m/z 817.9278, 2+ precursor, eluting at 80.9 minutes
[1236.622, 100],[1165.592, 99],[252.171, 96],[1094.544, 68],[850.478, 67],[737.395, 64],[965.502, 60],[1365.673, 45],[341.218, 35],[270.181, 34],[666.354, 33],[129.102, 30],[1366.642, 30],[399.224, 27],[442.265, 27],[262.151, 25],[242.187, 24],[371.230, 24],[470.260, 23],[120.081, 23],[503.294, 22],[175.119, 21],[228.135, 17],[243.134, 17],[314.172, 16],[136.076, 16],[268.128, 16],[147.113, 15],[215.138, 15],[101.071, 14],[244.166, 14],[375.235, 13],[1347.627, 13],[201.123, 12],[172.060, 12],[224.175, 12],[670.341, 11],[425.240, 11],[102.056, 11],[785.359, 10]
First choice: (fo)-KLEAAEDIAYQLSR, 80%
Observed mass: 1633.841 Da
Labelled peaks:
[1236.622, 100] = y11,[1165.592, 99] = y10,[252.171, 96] = b2-H2O,[1094.544, 68] = y9,[850.478, 67] = y7,[737.395, 64] = y6,[965.502, 60] = y8,[1365.673, 45] = y12,[341.218, 35] = ?,[270.181, 34] = b2,[666.354, 33] = y5,[129.102, 30] = a1,[1366.642, 30] = ?,[399.224, 27] = b3,[442.265, 27] = a4,[262.151, 25] = y2,[242.187, 24] = a2,[371.230, 24] = a3,[470.260, 23] = b4,[120.081, 23] = ?,[503.294, 22] = y4,[175.119, 21] = y1,[228.135, 17] = ?,[243.134, 17] = internal-LE,[314.172, 16] = internal-LEA,[136.076, 16] = imm. Y,[268.128, 16] = ?,[147.113, 15] = ?,[215.138, 15] = internal-LE-CO,[101.071, 14] = imm. Q,[244.166, 14] = ?,[375.235, 13] = y3,[1347.627, 13] = ?,[201.123, 12] = internal-LS,[172.060, 12] = ?,[224.175, 12] = ?,[670.341, 11] = b6,[425.240, 11] = ?,[102.056, 11] = imm. E,[785.359, 10] = ?

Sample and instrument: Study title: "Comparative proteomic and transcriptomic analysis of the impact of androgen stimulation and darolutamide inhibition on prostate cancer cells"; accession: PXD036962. The specimen is from Homo sapiens. Conditions of this sample: strain: VCaP; material: prostate cancer cell line. Peptides were generated by digestion with trypsin. Setup: Q Exactive Plus, HCD.